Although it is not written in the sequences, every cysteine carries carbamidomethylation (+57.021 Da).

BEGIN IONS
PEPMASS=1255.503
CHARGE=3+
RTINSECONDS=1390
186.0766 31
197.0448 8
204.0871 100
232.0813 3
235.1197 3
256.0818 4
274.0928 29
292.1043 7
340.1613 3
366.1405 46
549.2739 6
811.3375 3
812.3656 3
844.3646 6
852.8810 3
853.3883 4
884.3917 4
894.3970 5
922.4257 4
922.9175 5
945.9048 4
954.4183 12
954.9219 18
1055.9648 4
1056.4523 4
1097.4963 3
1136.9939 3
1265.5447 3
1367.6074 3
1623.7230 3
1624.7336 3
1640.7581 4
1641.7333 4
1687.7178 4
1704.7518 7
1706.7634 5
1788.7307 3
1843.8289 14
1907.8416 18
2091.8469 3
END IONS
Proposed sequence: SNHTGFLHM[Oxidation]DCEIK with an N-glycan of about 2060 Da, composition not settled
Certainty: 0.90
Alternatives: nothing close
Measured neutral mass: 3763.487 Da
Annotated peaks: 186.0766 -> oxonium HexNAc-H2O, 204.0871 -> oxonium HexNAc, 274.0928 -> oxonium NeuAc-H2O, 292.1043 -> oxonium NeuAc, 366.1405 -> oxonium HexHexNAc, 549.2739 -> y(4), 811.3375 -> y(6), 852.8810 -> Y0++, 853.3883 -> Y0++ isotope, 884.3917 -> y(7)-CH4SO, 954.4183 -> Y1++, 954.9219 -> Y1++ isotope, 1055.9648 -> Y2++, 1136.9939 -> Y3++, 1265.5447 -> y(10), 1704.7518 -> Y0, 1907.8416 -> Y1

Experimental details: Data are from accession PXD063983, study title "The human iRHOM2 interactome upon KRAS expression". Organism(s): Homo sapiens. Sample conditions: material: cells (anti-HA immunoprecipitate); genotype: HA-iRhom2 wild type; treatment: GFP control; medium: DMEM high glucose with 10% FBS; extract: anti-HA pull-down, on-bead tryptic digest. Proteins were subjected to digestion with trypsin. MS2 spectra: HCD, acquired on Q Exactive.